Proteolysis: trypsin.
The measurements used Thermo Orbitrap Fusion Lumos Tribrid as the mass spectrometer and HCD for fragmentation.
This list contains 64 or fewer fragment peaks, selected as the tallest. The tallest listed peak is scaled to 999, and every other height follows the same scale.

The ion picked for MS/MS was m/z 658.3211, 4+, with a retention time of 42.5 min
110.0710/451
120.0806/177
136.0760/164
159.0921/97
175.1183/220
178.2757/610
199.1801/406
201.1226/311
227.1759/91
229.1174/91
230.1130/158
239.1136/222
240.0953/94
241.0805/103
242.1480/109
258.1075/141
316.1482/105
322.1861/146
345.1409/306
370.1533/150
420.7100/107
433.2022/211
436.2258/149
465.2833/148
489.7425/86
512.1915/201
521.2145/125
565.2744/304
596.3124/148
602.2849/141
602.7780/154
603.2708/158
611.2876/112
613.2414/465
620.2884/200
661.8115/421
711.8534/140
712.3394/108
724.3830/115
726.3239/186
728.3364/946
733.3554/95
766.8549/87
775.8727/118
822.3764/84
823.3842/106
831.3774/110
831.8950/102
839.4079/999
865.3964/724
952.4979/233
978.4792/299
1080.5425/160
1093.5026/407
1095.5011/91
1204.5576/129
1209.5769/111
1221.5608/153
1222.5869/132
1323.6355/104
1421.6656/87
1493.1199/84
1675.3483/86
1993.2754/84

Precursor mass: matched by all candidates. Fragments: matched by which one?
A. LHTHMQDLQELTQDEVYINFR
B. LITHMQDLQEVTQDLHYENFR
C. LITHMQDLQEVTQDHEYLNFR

(B)

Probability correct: 99%
Annotated peaks: 110.07 is Imm-H, 120.08 is Imm-F, 136.08 is Imm-Y, 175.12 is y1, 199.18 is a2, 201.12 is int VT, 227.18 is b2, 229.12 is int DL, 230.11 is int TQ, 239.11 is int TH, 242.15 is int LQ, 258.11 is int QE, 322.19 is y2, 345.14 is int TQD, 370.15 is int THM, 433.20 is y6^2, 436.23 is y3, 465.28 is b4, 489.74 is y7^2, 512.19 is int HMQD, 565.27 is y4, 596.31 is b5, 602.28 is y9-18^2, 602.78 is y9-17^2, 611.29 is y9^2, 661.81 is y10^2, 724.38 is b6, 728.34 is y5, 766.85 is y12-18^2, 775.87 is y12^2, 822.38 is b7-17, 831.38 is y13-17^2, 839.41 is b7, 865.40 is y6, 952.50 is b8, 978.48 is y7, 1080.54 is b9, 1093.50 is y8, 1204.56 is y9-17, 1209.58 is b10, 1221.56 is y9, 1421.67 is y11